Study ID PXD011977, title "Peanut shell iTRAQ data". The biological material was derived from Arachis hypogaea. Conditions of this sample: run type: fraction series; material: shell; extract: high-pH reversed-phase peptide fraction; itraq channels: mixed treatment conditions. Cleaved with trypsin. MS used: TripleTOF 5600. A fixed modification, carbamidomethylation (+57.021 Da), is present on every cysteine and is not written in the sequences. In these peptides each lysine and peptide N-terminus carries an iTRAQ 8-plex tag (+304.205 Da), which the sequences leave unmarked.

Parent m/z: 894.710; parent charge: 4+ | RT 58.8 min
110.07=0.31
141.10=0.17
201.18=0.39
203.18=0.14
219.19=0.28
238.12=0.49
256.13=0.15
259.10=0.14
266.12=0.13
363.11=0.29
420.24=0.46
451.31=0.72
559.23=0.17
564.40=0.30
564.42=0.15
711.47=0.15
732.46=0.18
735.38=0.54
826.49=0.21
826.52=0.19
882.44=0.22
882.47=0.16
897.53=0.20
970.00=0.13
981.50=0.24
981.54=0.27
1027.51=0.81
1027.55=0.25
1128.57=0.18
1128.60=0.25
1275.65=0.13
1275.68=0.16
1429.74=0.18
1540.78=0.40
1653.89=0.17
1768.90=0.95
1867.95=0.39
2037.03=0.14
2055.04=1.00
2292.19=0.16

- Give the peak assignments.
  y1 451.31 | y2 564.40 | y3 711.47 | y4 826.49 | y5 897.53 | b1 420.24 | b4 735.38 | b5 882.44 | b6 981.50 | b7 1128.60 | b8 1275.65 | b10 1540.78 | b11 1653.89 | b12 1768.90 | b13 1867.95 | b14 2+ 970.00 | b15 2+ 1027.51 | b15-NH3 2037.03 | imm. H 110.07

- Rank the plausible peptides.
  {"DLSDFVFFHQLDVADPASVASLADFIK": "almost certain"}

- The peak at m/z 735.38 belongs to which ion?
  m/z 735.38 is assigned as b4, that is, the first 4 residues (DLSD), charge 1+.

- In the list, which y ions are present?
  y1, y2, y3, y4 and y5.

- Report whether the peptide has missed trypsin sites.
  None.